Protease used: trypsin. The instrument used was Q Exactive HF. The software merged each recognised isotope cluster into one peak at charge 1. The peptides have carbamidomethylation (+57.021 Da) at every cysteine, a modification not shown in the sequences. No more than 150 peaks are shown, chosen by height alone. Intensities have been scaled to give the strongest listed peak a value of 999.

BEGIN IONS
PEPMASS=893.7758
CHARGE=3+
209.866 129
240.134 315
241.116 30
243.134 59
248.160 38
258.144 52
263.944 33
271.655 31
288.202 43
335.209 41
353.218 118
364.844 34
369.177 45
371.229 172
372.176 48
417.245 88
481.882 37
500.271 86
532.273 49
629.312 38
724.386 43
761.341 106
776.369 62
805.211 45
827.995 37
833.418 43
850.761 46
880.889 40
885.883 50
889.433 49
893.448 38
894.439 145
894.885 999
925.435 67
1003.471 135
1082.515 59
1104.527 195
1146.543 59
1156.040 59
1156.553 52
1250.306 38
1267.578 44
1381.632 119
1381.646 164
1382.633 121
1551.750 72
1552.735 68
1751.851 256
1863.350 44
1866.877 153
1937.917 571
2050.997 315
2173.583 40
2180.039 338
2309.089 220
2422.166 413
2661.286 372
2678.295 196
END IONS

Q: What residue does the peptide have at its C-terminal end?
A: R = arginine.

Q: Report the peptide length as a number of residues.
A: 23 residues.

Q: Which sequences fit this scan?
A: EKLEEIADSLGINYTNKNDDELR (prob. 99%)

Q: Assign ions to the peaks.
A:
| m/z | ion |
|---|---|
| 240.134 | b2-H2O |
| 241.116 | b2-NH3 |
| 243.134 | internal LE |
| 258.144 | b2 |
| 288.202 | y2 |
| 353.218 | b3-H2O |
| 371.229 | b3 |
| 372.176 | internal LEE |
| 417.245 | y3 |
| 500.271 | b4 |
| 532.273 | y4 |
| 629.312 | b5 |
| 724.386 | b6-H2O |
| 761.341 | y6 |
| 776.369 | y13++ |
| 850.761 | y22+++ |
| 889.433 | y7 |
| 925.435 | y16-NH3++ |
| 1003.471 | y8 |
| 1104.527 | y9 |
| 1267.578 | y10 |
| 1381.632 | y11 |
| 1382.633 | y11 M+1 |
| 1751.851 | y15 |
| 1866.877 | y16 |
| 1937.917 | y17 |
| 2050.997 | y18 |
| 2180.039 | y19 |
| 2309.089 | y20 |
| 2422.166 | y21 |